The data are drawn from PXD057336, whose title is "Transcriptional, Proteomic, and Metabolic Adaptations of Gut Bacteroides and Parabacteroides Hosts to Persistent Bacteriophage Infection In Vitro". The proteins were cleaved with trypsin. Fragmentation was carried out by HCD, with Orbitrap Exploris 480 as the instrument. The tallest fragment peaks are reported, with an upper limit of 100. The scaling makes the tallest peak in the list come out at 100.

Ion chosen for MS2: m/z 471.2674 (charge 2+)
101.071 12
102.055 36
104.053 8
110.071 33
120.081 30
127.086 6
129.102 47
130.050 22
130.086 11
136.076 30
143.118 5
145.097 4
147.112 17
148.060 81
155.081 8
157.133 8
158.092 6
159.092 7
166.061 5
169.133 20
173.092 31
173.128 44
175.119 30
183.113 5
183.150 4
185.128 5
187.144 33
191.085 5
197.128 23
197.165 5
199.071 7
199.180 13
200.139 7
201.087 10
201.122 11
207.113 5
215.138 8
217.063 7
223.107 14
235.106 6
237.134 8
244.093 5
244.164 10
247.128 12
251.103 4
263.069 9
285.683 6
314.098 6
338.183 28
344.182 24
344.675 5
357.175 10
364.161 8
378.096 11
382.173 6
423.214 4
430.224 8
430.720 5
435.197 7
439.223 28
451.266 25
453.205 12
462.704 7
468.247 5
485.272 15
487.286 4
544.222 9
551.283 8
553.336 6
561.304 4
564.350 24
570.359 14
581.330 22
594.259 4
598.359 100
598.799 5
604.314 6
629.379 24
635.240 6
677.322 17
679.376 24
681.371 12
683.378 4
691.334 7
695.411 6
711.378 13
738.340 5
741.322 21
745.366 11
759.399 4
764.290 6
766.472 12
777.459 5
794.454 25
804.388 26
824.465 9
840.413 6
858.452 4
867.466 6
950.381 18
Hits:
  KIENLPVE [0.98]
Modifications: none | Formula: C42H72N10O14 | Calculated monoisotopic mass: 940.5229 Da | Intensity explained: 25% | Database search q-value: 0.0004 | Order taken from the database: K1-N4
Fragment assignments: 598.359 [b5] | 148.060 [y1] | 102.055 [immonium E] | 344.182 [y3] | 130.050 [y1-H2O] | 581.330 [b5-NH3] | 485.272 [b4] | 570.359 [a5] | 247.128 [y2] | 357.175 [int IEN] | 695.411 [b6] | 777.459 [b7-NH3] | 468.247 [b4-NH3]
Probably mixed in: M(+15.99)DDLIYR, 2+, precursor 471.22. Ions: 175.119 [y1] | 263.069 [b2] | 338.183 [y2] | 378.096 [b3] | 451.266 [y3] | 564.350 [y4] | 679.376 [y5]